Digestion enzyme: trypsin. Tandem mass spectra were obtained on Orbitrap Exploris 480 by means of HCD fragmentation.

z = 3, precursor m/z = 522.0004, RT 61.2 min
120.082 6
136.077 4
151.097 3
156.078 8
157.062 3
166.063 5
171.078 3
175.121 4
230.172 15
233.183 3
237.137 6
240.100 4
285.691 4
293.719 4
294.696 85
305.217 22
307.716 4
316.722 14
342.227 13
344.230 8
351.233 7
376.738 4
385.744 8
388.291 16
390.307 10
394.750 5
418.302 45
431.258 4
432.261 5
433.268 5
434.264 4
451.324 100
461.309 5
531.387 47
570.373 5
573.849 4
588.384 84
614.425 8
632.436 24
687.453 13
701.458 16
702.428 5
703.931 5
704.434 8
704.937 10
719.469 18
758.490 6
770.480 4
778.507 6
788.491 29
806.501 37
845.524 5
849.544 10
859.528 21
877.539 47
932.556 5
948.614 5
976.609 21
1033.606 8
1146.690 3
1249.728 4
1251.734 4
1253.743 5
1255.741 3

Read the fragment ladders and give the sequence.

Precursor (3+) at m/z 522.0004: neutral mass 1562.979 Da.

y ladder, starting at 19.018 for water plus a proton, read from the C-terminus:
y1 451.324: +432.306 = K(+304.21)
y2 588.384: +137.060 = H
y3 687.453: +99.069 = V
y4 758.490: +71.037 = A
y5 845.524: +87.034 = S
y6 932.556: +87.032 = S
y7 1033.606: +101.050 = T
y8 1146.690: +113.084 = L/I
Gap between the last y ion and the whole peptide (MH+): 417.30 = L/I with the terminal +304.21

The b-ion series, read from the N-terminus, with a start of 1.007 (one proton):
b1 418.302: +417.295 = L/I with the terminal +304.21
b2 531.387: +113.085 = L/I
b3 632.436: +101.049 = T
b4 719.469: +87.033 = S
b5 806.501: +87.032 = S
b6 877.539: +71.038 = A
b7 976.609: +99.070 = V
Last b -> MH+ - H2O (whole peptide): 569.37 = possibly H + K(+304.21)

The peptide in the match is [TMTpro]-LLTSSAVHK[TMTpro], at 1562.964 Da by calculation. The steps do not tell L from I, so the letters chosen there are not shown by the ladders.

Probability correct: 0.99
Matched peaks: 237.137 = internal VH; 294.696 = y2++; 305.217 = intact tag; 344.230 = y3++; 390.307 = a1+; 418.302 = b1+; 451.324 = y1+; 531.387 = b2+; 570.373 = y2-H2O+; 573.849 = y8++; 588.384 = y2+; 614.425 = b3-H2O+; 632.436 = b3+; 687.453 = y3+; 701.458 = b4-H2O+; 719.469 = b4+; 758.490 = y4+; 778.507 = a5+; 788.491 = b5-H2O+; 806.501 = b5+; 845.524 = y5+; 849.544 = a6+; 859.528 = b6-H2O+; 877.539 = b6+; 932.556 = y6+; 948.614 = a7+; 976.609 = b7+; 1033.606 = y7+; 1146.690 = y8+